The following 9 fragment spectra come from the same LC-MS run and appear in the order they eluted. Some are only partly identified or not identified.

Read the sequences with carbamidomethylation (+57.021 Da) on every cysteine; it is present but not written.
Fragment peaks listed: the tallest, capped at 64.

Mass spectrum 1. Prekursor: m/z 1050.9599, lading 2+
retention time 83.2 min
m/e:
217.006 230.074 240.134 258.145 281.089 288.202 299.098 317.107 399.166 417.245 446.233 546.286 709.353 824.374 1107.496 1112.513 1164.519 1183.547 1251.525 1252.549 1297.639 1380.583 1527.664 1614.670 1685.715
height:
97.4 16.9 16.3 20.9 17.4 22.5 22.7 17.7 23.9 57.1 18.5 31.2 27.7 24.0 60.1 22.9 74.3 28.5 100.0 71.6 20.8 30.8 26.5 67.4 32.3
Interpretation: no peptide assigned

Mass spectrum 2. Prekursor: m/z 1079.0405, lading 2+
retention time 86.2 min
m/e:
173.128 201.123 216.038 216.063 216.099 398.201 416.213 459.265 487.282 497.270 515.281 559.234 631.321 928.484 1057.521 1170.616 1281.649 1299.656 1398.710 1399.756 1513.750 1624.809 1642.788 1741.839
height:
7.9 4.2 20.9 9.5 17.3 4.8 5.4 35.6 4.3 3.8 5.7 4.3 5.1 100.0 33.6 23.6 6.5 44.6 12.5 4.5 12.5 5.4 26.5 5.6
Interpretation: unidentified

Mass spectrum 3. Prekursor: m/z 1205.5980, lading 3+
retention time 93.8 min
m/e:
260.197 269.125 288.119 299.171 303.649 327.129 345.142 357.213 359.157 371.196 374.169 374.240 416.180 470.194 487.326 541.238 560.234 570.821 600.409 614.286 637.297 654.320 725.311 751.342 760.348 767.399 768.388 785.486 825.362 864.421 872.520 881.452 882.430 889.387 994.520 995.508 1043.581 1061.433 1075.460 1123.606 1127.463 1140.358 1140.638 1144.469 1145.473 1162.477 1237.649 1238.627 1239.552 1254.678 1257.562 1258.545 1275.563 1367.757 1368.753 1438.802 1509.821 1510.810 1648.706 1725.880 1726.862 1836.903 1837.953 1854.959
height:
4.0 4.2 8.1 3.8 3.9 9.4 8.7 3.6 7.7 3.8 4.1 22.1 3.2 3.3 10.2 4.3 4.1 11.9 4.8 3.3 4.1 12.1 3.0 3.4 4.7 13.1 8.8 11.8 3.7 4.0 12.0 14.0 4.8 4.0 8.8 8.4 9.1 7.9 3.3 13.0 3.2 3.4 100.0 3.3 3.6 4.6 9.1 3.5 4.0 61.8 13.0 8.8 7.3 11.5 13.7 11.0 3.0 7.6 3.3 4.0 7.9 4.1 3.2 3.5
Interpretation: no confident match

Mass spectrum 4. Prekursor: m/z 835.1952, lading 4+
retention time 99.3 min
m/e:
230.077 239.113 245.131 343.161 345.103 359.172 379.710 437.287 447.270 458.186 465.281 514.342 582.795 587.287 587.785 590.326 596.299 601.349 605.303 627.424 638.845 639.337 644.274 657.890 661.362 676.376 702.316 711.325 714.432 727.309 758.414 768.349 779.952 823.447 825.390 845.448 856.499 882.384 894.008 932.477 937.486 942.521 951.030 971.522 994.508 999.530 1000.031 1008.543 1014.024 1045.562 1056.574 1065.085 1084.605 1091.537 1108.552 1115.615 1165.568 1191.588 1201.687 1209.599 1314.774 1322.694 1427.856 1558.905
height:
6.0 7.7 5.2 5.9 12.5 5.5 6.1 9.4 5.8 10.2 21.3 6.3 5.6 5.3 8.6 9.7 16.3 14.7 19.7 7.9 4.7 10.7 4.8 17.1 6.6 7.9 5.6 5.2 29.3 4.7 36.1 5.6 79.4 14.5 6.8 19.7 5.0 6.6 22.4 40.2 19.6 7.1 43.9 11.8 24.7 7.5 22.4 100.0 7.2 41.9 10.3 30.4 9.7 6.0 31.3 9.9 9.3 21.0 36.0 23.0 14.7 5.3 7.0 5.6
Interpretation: not identified

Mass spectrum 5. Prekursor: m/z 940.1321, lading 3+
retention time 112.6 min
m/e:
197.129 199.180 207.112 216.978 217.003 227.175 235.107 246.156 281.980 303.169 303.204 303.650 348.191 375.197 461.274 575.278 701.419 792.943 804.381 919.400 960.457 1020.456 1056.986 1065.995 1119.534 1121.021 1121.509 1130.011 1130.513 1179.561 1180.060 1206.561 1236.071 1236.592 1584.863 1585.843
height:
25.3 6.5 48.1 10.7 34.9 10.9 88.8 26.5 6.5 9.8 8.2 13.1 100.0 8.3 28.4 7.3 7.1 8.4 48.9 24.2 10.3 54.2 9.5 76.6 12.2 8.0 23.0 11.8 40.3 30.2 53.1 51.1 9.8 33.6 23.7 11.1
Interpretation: none found

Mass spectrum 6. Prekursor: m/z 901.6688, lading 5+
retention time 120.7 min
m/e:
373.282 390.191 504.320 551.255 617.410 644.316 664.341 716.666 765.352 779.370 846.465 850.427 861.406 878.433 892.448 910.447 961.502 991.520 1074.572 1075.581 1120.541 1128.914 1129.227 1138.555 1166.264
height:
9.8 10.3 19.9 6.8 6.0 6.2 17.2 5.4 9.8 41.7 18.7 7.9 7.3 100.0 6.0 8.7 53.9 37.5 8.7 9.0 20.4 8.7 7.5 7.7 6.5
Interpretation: no confident match

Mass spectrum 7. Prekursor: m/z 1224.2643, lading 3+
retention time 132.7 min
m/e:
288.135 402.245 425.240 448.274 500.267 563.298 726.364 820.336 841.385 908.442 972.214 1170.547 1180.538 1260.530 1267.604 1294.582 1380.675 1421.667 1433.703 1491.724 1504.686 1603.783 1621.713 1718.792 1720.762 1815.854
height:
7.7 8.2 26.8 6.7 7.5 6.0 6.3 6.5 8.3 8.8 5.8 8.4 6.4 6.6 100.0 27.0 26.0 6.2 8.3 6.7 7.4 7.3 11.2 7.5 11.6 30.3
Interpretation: not identified

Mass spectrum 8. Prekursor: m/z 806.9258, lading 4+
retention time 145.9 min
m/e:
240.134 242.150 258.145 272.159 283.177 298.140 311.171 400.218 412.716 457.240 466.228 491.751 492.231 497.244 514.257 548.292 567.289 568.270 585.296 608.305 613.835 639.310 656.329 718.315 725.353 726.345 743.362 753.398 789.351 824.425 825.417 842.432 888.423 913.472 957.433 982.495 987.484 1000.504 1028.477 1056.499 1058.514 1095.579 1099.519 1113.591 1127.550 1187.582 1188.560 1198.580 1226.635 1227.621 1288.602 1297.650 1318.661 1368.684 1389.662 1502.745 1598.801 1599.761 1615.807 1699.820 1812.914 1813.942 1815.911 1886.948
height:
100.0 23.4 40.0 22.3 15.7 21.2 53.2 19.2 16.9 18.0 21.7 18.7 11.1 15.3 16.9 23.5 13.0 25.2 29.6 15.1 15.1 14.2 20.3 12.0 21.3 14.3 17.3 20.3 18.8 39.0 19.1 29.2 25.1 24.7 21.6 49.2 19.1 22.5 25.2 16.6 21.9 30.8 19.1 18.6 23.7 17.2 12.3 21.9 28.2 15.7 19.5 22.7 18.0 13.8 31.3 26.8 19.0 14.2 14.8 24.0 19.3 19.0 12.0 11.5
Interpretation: no peptide assigned

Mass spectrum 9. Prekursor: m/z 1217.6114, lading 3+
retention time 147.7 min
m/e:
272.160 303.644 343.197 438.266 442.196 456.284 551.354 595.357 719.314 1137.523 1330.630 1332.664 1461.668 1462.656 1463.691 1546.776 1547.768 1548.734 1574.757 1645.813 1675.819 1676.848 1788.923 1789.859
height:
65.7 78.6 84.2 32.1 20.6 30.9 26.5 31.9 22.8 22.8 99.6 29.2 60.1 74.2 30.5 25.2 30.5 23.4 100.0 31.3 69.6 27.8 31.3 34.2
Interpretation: no reliable match

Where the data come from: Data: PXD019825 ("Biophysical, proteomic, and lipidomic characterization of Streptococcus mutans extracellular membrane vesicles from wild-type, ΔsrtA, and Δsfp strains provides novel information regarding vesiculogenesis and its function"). Species sampled: Streptococcus mutans serotype C. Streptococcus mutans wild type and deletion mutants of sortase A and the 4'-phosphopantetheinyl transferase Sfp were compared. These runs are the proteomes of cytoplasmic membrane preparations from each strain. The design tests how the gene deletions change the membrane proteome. Recorded for this sample: material: cytoplasmic membrane; medium: Terleckyj defined medium; genotype: sfp deletion. The sample was digested using trypsin. Which instrument? Q Exactive HF.